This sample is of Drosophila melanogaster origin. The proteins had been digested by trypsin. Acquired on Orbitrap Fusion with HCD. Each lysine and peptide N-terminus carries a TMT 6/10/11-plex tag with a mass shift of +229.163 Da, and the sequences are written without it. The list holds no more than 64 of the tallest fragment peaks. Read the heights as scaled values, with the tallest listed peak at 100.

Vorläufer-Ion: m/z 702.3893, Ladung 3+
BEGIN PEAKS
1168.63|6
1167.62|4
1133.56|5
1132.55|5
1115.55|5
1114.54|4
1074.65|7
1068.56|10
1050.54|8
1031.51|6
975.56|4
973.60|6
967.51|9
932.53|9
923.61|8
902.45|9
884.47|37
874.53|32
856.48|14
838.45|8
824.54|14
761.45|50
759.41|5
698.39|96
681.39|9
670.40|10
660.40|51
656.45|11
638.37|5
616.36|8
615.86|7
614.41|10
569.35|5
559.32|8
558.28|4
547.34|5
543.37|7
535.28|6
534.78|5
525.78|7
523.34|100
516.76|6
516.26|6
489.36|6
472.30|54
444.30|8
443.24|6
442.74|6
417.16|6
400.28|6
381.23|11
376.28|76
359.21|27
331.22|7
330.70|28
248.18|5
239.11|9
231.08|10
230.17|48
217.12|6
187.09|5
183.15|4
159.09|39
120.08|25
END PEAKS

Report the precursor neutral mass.
The calculation (m/z − 1.00728) × 3 returns 2104.146 Da.

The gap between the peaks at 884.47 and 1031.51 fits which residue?
Observed 147.04, residue mass 147.04, matched to methionine (M) with oxidation.

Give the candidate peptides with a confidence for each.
{"ELPEWM[+15.9949]TVLTHFK": "99%"}

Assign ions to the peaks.
523.34 -> y2 | 698.39 -> b4 | 376.28 -> y1 | 472.30 -> b2 | 660.40 -> y3 | 761.45 -> y4 | 230.17 -> intact tag | 159.09 -> imm W | 884.47 -> b5 | 874.53 -> y5 | 330.70 -> y3++ | 359.21 -> b1 | 120.08 -> imm F | 856.48 -> a5 | 381.23 -> y4++ | 670.40 -> a4 | 1068.56 -> b7-CH4SO | 239.11 -> int TH | 967.51 -> b6-CH4SO | 444.30 -> a2 | 331.22 -> a1 | 1074.65 -> y7 | 973.60 -> y6 | 1031.51 -> b6 | 1168.63 -> b8-CH4SO 13C | 1133.56 -> b7 13C | 1115.55 -> b7-H2O 13C | 1132.55 -> b7 | 569.35 -> b3 | 1114.54 -> b7-H2O | 1167.62 -> b8-CH4SO

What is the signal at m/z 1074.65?
m/z 1074.65, ion y7, the last 7 residues (TVLTHFK), charge 1+.

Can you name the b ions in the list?
b1, b2, b3, b4, b5, b6 and b7.